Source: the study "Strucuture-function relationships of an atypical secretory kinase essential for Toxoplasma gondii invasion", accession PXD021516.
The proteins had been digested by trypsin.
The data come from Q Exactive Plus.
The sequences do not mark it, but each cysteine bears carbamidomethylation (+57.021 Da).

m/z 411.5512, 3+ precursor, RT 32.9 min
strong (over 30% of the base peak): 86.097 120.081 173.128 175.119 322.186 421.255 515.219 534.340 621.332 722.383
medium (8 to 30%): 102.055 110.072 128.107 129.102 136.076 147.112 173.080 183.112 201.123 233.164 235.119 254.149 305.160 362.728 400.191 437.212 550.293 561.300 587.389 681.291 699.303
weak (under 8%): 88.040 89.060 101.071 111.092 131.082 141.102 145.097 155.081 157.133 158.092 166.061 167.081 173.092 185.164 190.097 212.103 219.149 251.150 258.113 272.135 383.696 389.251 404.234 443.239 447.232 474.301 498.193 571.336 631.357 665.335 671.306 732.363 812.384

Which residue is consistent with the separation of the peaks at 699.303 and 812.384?
Delta = 113.081; match: leucine or isoleucine (L/I) (residue mass 113.084).

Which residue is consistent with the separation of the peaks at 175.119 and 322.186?
It works out to 147.067, which fits phenylalanine (F) (residue mass 147.068).

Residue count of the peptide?
10 amino acid residues.

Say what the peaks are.
175.119 [y1 +R], 322.186 [y2 +F], 421.255 [y3 +V], 534.340 [y4 +L], 272.135 [b2 +DR], 400.191 [b3 +Q], 515.219 [b4 +D], 258.113 [b4^2], 699.303 [b6 +PS], 812.384 [b7 +L], 158.092 [y1-NH3], 305.160 [y2-NH3], 498.193 [b4-NH3], 681.291 [b6-H2O], 88.040 [a1], 671.306 [a6], 173.128 [internal SL-CO], 183.112 [internal SL-H2O], 201.123 [internal SL], 86.097 [immonium L/I], 101.071 [immonium Q], 120.081 [immonium F]

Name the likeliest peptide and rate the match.
1. DRQDPSLVFR: very strong

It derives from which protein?
Succinate dehydrogenase [ubiquinone] iron-sulfur subunit, mitochondrial (TGGT1_215280, A0A125YH78), residues 83 to 92.